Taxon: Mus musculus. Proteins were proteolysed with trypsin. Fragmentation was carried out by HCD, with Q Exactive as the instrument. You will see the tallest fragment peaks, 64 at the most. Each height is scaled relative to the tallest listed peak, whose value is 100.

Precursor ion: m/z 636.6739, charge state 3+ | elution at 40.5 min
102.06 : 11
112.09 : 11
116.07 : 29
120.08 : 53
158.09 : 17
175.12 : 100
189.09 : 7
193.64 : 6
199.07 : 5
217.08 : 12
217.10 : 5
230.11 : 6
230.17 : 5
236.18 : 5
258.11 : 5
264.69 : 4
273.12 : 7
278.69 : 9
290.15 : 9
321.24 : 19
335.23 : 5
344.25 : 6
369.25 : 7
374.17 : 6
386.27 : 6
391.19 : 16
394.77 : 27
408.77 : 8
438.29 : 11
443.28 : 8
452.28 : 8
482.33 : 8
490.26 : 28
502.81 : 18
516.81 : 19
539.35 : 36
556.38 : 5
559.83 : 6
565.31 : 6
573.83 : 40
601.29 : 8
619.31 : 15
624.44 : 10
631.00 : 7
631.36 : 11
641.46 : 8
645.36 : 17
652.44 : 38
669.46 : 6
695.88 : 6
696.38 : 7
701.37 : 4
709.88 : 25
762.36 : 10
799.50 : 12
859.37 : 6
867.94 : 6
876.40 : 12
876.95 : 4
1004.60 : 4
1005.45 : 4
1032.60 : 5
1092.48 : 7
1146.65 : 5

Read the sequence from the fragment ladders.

Precursor (3+) at m/z 636.6739: neutral mass 1907.000 Da.

y series, read from the C-terminus, beginning at water plus a proton (19.018):
y1 175.12: +156.10 = R
y2 290.15: +115.03 = D
y3 391.19: +101.04 = T
y4 490.26: +99.07 = V
y5 619.31: +129.05 = E
y6 762.36: +143.05 = E(+14.02)
y7 876.40: +114.04 = N
y8 1005.45: +129.05 = E
y9 1092.48: +87.03 = S
Remaining mass between the last y ion and MH+: 815.53 = a gap (residues unknown)

b ions: N-terminus first, starting mass one proton (1.007):
b1 386.27: +385.26 = R with the terminal +229.16
b3 556.38: +170.11 = possibly A + V, or G + L/I
b4 669.46: +113.08 = L/I
b? 1032.60: +363.14 = a gap (residues unknown)
b? 1146.65: +114.05 = N

b 669.46 plus y 1092.48 differs from the neutral mass plus two protons by 147.07 = F

So far the sequence reads (tmt)-R[gap 170.11]LFSENE(me)EVTDR, with masses in place of the unread parts. Any L could be I.

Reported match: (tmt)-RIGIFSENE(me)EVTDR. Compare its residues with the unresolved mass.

The gap of 170.11 is IG, calculated 170.106.
Its calculated mass is 1906.995 Da, and the precursor gives 1907.000.

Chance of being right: 90%
Matched peaks:
imm. E	102.06
imm. R-NH3	112.09
imm. F	120.08
y1-NH3	158.09
y1	175.12
int. SE-CO	189.09
b1++	193.64
int. SE-H2O	199.07
int. SE	217.08
int. NE(me)-CO	230.11
intact tag	230.17
int. NE(me)	258.11
y2-NH3	273.12
b3++	278.69
y2	290.15
b4++	335.23
y3-NH3	374.17
b1	386.27
y3	391.19
b5++	408.77
b6-H2O++	443.28
b6++	452.28
b2-NH3	482.33
y4	490.26
b7++	516.81
b3-NH3	539.35
b3	556.38
b8-NH3++	565.31
b8++	573.83
y5-H2O	601.29
y5	619.31
parent-NH3+++	631.00
a4	641.46
b9++	645.36
b4-NH3	652.44
b4	669.46
b10-NH3++	701.37
b10++	709.88
y6	762.36
b5-NH3	799.50
y7	876.40
a7	1004.60
y8	1005.45
b7	1032.60
y9	1092.48
b8	1146.65